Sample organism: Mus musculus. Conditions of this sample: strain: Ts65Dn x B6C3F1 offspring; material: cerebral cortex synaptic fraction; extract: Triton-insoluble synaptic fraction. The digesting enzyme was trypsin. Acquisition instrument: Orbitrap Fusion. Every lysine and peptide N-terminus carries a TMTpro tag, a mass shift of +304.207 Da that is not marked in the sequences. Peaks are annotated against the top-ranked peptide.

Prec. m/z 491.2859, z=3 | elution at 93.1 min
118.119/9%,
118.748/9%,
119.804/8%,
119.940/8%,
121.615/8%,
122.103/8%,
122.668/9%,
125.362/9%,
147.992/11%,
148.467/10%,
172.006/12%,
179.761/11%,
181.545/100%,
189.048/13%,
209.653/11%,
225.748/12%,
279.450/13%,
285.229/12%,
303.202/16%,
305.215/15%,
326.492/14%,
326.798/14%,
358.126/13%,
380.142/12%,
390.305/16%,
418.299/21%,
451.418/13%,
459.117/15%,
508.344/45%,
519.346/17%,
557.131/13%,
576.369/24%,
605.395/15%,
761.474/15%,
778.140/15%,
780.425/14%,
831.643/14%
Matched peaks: y2 508.344 | y3 605.395 | y3^2 303.202 | b1 418.299 | b2 519.346 | b3 576.369 | b5 780.425 | a1 390.305 | intact tag 305.215
Top candidate: ITGCTSPGK
Posterior probability: 99%
Lower-ranked matches: none
Theoretical neutral mass: 1470.8361 Da
Explained intensity: 31%
Backbone bonds with an ion: 6 of 8
From protein: T-complex protein 1 subunit delta (Cct4, P80315)
Species: Mus musculus